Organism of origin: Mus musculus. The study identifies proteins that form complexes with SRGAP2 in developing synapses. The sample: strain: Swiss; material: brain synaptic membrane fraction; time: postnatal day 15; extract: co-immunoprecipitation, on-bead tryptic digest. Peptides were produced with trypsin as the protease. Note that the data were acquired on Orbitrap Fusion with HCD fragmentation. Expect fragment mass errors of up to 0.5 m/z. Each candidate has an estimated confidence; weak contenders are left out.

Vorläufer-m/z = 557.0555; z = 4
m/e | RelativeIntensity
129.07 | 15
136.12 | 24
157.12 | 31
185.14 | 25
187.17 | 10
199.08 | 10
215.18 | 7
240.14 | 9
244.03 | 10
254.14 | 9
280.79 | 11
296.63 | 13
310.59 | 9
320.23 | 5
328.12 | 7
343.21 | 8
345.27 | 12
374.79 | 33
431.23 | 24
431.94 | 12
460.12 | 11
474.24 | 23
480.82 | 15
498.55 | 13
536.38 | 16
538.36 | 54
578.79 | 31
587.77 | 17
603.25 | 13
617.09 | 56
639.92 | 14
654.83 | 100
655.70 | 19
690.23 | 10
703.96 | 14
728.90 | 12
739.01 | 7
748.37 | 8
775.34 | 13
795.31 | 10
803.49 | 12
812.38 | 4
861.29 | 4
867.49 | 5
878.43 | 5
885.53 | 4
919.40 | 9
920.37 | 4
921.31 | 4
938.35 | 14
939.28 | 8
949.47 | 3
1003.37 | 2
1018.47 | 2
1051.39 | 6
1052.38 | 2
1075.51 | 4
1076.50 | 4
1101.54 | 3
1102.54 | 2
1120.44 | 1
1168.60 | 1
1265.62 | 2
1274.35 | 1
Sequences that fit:
  HRNVIQLVDVLYNEEKQK: 99%
Calculated mass: 2224.1964 Da
Precursor mass error: -1.6 ppm
Explained intensity: 38%
Bonds covered: 9 of 17
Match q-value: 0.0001
Measured neutral mass: 2224.193 Da
Residues whose order the peaks leave open: H1-V4, N13-K18
Fragment annotation:
- 129.07: y1-H2O
- 136.12: imm. Y
- 254.14: b4++
- 310.59: b5++
- 374.79: b6++
- 431.23: b7++
- 480.82: b8++
- 538.36: b9++
- 578.79: b10-H2O++
- 587.77: b10++
- 603.25: b5-NH3
- 748.37: b6
- 775.34: y6
- 803.49: y13++
- 861.29: b7
- 921.31: y7-NH3
- 938.35: y7
- 939.28: y7 isotope
- 1051.39: y8
- 1052.38: y8 isotope
- 1075.51: b9
- 1265.62: y10